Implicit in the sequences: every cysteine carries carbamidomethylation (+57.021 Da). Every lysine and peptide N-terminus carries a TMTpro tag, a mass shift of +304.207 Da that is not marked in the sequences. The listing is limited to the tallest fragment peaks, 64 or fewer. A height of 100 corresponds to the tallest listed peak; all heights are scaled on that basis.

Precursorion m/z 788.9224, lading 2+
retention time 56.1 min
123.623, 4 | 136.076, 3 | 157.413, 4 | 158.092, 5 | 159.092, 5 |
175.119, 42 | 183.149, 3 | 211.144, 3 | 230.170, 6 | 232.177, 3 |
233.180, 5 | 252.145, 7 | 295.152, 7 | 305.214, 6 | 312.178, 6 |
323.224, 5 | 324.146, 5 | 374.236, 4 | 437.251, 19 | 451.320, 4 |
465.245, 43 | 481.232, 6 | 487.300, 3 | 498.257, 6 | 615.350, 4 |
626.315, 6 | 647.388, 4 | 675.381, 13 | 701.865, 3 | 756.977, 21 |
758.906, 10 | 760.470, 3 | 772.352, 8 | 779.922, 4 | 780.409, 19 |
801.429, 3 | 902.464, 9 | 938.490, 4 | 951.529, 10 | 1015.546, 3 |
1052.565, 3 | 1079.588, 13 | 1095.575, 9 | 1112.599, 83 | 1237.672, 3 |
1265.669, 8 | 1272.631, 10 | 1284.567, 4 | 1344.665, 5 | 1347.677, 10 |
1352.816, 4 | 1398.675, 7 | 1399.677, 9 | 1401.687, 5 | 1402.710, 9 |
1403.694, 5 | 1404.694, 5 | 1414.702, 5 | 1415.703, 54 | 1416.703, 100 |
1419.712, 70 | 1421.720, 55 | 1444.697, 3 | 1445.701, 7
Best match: CPLLYQWHR (confidence 0.99)
Molecular formula: C67[13C]7H110N18[15N]2O16S
Share of listed intensity explained: 44%
Bond coverage: 7 of 8
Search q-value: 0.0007
Source protein: LanC-like protein 2 (Lancl2, Q9JJK2)
Position in protein: 248-256
Residues the ladder does not order: L4-Y5
Peak assignments:
175.12	y1
312.18	y2
498.26	y3
626.32	y4
902.46	y6
1015.55	y7
1112.60	y8
465.25	b1
675.38	b3
951.53	b5
1079.59	b6
1265.67	b7
701.87	b8^2+
158.09	y1-17
295.15	y2-17
481.23	y3-17
772.35	y5-17
1095.58	y8-17
437.25	a1
647.39	a3
1237.67	a7
779.92	precursor-18^2+
780.41	precursor-17^2+
183.15	int PL-28
211.14	int PL
324.15	int WH
615.35	int PLLYQ
801.43	int PLLYQW
136.08	immonium Y
159.09	immonium W
305.21	tag ion

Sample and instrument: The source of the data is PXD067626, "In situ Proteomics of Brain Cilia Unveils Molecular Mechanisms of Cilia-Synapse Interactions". In terms of species, the sample is from Mus musculus. Experimental condition: extract: streptavidin-enriched biotinylated proteins; fraction: fraction 11. The sample was digested using trypsin. Precursors were fragmented using HCD.